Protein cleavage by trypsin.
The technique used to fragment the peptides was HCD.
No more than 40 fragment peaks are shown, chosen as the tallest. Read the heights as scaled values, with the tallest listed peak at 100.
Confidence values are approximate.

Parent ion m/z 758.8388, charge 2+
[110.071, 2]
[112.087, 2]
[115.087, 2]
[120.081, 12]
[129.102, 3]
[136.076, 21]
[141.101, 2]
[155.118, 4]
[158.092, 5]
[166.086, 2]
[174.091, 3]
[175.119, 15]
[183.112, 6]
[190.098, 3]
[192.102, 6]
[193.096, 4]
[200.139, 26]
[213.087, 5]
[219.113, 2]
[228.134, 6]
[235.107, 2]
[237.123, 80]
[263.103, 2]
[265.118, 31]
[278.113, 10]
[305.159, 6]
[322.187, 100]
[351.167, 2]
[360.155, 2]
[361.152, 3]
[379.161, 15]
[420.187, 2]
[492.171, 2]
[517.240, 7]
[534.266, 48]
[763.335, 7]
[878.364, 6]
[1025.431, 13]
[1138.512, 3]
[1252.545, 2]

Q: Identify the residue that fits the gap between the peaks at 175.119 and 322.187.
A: The two peaks differ by 147.068; this matches phenylalanine (F), residue mass 147.068.

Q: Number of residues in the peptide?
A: Residues: 12.

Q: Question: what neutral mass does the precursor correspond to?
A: Applying (m/z − 1.00728) × 2 yields 1515.663 Da.

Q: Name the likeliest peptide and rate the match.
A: TYNIFDNDPDFR
Assignment confidence: secure, 99%

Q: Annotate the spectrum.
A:
- R-17 immonium, 112.087
- F immonium, 120.081
- Y immonium, 136.076
- y1-17, 158.092
- y1, 175.119
- int NI-28, 200.139
- int DP, 213.087
- int NI, 228.134
- int FD-28, 235.107
- a2, 237.123
- int FD, 263.103
- b2, 265.118
- int YN, 278.113
- y2-17, 305.159
- y2, 322.187
- a3, 351.167
- int PDF, 360.155
- b3-18, 361.152
- b3, 379.161
- y3-17, 420.187
- int FDND, 492.171
- y4-17, 517.240
- y4, 534.266
- y6, 763.335
- y7, 878.364
- y8, 1025.431
- y9, 1138.512

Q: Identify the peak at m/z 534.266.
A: m/z 534.266 = y4; the last 4 residues (PDFR), charge 1+.

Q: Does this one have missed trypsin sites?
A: No site was missed.

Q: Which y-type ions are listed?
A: y1, y2, y4, y6, y7, y8 and y9.